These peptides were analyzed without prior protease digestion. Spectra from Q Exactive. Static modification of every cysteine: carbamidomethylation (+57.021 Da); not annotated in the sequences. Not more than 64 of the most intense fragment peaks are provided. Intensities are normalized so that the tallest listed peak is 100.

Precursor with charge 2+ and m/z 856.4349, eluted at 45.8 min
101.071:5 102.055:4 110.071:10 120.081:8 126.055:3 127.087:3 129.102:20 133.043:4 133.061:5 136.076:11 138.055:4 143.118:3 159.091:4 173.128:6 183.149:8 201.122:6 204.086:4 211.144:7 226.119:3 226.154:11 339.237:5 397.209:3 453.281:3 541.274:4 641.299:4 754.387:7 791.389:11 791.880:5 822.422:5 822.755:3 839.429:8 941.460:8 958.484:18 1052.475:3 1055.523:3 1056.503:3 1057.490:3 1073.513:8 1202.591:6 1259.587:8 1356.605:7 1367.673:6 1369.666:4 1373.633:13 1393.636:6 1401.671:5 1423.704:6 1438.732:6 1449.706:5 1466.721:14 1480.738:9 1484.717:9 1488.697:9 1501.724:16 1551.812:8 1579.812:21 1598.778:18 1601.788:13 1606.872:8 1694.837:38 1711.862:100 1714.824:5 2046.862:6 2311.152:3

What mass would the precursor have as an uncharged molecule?
Applying (m/z − 1.00728) × 2 yields 1710.855 Da.

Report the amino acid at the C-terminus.
N, that is, asparagine.

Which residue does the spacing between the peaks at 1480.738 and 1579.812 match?
Spacing 99.074 -> valine (V), residue mass 99.068.

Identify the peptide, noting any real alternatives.
LPKNWDWRNVNGVN (prob. 99%)

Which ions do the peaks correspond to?
  133.061 y1
  159.091 imm. W
  183.149 a2
  211.144 b2
  339.237 b3
  453.281 b4
  641.299 PKNWD internal
  754.387 b6
  941.460 y8-NH3
  958.484 y8
  1073.513 y9
  1259.587 y10
  1356.605 y11-NH3
  1373.633 y11
  1480.738 b12
  1501.724 y12
  1551.812 a13
  1579.812 b13
  1598.778 y13
  1711.862 prec

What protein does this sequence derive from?
Cathepsin Z (Ctsz, Q9WUU7), residues 64 to 77.

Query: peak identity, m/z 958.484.
At m/z 958.484: y8, corresponding to the last 8 residues (WRNVNGVN), charge 1+.

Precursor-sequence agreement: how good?
The calculated value is m/z 856.4368, and the resulting error is -2.2 ppm.